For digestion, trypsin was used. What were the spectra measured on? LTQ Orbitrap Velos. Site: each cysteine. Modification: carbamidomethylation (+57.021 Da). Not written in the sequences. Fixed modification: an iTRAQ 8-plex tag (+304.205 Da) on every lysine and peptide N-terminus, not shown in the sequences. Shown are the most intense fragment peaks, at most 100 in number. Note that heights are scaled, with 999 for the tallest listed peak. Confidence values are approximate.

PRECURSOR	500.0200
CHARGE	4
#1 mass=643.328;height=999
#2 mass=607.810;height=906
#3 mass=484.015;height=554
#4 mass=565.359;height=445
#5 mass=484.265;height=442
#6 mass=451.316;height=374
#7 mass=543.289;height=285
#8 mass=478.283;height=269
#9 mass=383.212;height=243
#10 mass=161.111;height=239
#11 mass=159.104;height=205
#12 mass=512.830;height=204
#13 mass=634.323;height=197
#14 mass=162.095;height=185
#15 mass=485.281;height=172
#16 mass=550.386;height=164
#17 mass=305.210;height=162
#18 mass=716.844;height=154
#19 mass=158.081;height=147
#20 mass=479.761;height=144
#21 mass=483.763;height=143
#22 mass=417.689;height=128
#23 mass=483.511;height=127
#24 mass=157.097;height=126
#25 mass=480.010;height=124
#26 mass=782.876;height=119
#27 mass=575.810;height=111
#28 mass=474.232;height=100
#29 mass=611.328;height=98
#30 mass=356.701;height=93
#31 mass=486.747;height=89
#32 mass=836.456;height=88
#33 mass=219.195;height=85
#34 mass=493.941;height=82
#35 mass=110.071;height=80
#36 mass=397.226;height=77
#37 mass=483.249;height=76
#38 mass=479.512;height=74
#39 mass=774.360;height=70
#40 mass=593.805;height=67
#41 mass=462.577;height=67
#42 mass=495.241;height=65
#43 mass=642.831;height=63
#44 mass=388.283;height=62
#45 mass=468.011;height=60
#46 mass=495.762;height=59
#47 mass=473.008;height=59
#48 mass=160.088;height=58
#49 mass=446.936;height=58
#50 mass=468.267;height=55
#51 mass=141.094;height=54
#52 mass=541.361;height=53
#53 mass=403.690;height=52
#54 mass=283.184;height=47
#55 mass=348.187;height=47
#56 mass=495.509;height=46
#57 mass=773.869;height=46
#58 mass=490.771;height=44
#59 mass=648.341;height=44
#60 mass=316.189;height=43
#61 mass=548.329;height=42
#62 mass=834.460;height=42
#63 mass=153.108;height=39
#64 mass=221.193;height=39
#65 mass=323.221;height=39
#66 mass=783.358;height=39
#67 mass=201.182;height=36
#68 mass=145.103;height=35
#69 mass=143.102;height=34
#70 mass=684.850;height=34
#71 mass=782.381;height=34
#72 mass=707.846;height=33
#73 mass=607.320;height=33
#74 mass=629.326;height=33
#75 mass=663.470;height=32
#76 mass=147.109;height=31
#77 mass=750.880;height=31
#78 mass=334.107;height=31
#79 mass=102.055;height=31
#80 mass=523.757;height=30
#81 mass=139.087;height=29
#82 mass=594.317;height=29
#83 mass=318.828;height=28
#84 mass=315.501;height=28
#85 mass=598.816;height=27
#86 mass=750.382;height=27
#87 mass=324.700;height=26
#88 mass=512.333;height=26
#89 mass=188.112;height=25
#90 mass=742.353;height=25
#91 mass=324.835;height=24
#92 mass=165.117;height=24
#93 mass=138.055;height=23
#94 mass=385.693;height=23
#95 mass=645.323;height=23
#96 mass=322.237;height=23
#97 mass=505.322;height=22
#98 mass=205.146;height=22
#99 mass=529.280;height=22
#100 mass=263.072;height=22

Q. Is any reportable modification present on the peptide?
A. Yes. Present: oxidation on M4 and oxidation on M10.

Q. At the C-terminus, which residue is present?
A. Lysine (K).

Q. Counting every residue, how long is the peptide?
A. A total of 12 residues.

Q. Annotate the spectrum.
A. {"y1": 451.316, "y2": 565.359, "y2++": 283.184, "y3++": 356.701, "b6++": 486.747, "b7++": 543.289, "b8++": 607.810, "b9++": 643.328, "b10++": 716.844, "b11++": 773.869, "y2-NH3": 548.329, "y3-CH4SO++": 324.700, "y3-NH3++": 348.187, "b9-H2O++": 634.323, "b10-H2O++": 707.846, "precursor-CH4SO++++": 484.015, "precursor-H2O++++": 495.509, "precursor-NH3++++": 495.762, "imm. E": 102.055, "cleaved tag": 305.210, "precursor-CH4SO++++ isotope": 484.265}

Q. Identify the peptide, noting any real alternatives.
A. YRGM[+15.9949]GSLEAM[+15.9949]NK (prob. 90%)

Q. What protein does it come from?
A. Inosine-5'-monophosphate dehydrogenase (PHATRDRAFT_31718, B7FP55), residues 365 to 376.

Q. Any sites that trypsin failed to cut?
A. The sequence shows 1: after R2.

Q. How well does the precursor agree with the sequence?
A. The calculated value is m/z 500.0156, and the resulting error is +8.9 ppm.